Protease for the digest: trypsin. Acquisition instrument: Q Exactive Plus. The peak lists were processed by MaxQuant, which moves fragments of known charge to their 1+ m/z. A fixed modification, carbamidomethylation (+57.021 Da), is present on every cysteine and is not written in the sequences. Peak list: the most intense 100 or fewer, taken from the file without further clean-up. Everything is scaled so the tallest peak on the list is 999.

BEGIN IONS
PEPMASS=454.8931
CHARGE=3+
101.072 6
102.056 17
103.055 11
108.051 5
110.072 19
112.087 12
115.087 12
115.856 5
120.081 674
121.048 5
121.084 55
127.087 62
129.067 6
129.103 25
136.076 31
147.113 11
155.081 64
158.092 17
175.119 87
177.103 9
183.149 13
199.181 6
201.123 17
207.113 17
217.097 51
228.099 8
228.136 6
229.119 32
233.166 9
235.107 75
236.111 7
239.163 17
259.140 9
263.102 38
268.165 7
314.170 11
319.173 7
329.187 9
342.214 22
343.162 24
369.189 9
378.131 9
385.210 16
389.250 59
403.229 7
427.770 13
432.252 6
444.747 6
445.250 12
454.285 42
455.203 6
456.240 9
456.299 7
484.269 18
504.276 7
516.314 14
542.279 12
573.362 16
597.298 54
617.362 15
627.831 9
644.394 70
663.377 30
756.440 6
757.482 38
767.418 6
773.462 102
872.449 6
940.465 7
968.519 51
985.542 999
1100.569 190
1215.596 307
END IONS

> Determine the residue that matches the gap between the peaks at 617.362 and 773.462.
The two peaks differ by 156.100; this matches arginine (R), residue mass 156.101.

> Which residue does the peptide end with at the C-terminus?
Arginine (R)

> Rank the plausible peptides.
FDDPDRLDLTR - 99%

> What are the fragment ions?
R-NH3 immonium: 112.087
F immonium: 120.081
F immonium M+1: 121.084
y1-NH3+: 158.092
y1+: 175.119
internal LD-CO: 201.123
internal LD: 229.119
a2+: 235.107
a2+ M+1: 236.111
y2-NH3+: 259.140
b2+: 263.102
y8+++: 329.187
internal PDR: 369.189
b3+: 378.131
y3+: 389.250
y7++: 444.747
y8-H2O++: 484.269
y4+: 504.276
y9-NH3++: 542.279
internal PDRLD: 597.298
y5+: 617.362
y6-NH3+: 756.440
y6+: 773.462
y8-NH3+: 968.519
y8+: 985.542
y9+: 1100.569
y10+: 1215.596